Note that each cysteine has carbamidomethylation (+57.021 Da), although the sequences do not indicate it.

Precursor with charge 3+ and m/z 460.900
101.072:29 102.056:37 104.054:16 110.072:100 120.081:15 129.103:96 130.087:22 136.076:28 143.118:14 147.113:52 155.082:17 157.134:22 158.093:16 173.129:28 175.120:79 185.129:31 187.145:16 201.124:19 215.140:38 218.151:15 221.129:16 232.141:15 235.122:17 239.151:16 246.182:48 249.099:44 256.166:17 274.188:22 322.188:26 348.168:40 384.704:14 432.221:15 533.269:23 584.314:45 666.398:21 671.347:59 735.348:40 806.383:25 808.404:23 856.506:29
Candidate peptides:
- GGPGSIAEQSVNHK 60%
Precursor neutral mass: 1379.678 Da
Ions assigned: y1 147.113; y5 584.314; y1-H2O 129.103; y1-NH3 130.087; immonium Q 101.072; immonium E 102.056; immonium H 110.072

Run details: The sample originates from Streptomyces rimosus subsp. rimosus. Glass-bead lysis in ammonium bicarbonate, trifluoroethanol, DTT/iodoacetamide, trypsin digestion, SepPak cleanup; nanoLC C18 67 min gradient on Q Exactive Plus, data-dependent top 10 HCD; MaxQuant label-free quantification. Sample conditions: material: cells. The proteins underwent trypsin digestion. Multiply charged fragments may be listed at their singly charged m/z, since the data were charge-deconvoluted.